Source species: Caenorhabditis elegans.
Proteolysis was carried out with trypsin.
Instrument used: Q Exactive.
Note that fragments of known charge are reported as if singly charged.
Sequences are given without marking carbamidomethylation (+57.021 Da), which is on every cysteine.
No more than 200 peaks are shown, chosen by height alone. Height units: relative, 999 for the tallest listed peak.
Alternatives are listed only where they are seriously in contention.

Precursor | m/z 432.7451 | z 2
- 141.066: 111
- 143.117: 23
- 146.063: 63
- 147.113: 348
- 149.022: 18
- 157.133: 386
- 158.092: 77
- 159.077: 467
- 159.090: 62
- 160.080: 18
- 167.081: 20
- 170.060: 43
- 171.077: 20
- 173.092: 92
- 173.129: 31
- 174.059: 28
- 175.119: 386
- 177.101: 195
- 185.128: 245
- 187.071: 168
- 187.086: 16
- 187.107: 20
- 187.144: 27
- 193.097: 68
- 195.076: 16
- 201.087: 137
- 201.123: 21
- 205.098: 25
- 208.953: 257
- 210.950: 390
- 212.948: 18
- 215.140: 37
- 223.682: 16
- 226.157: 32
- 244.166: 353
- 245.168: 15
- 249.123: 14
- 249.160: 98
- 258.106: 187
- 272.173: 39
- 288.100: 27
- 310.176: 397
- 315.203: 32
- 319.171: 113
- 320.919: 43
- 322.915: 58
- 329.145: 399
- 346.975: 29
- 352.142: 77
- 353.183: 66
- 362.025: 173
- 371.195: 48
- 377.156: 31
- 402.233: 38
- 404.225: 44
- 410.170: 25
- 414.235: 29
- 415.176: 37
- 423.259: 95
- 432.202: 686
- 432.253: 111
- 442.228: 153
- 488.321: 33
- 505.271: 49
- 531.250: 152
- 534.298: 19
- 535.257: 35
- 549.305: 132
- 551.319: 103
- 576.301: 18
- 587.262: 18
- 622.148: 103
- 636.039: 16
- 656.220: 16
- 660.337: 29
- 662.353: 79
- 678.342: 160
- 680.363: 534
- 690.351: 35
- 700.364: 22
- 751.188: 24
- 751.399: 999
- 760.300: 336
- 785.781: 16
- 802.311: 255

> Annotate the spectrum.
147.11 y1 +K, 310.18 y2 +Y, 423.26 y3 +I, 551.32 y4 +Q, 680.36 y5 +E, 751.40 y6 +A, 185.13 b2 +IA, 442.23 b4 +EQ, 534.30 y4-NH3, 662.35 y5-H2O, 700.36 b6-H2O, 157.13 a2, 414.24 a4, 329.15 internal-AEQ, 353.18 internal-EQI-H2O, 371.20 internal-EQI

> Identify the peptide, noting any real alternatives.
{"IAEQIYK": "99%"}

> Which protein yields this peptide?
glutamine--fructose-6-phosphate transaminase (isomerizing) (gfat-2, Q19699), residues 558 to 564.

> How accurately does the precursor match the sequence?
Compared with the calculated m/z (432.7449), the error amounts to +0.4 ppm.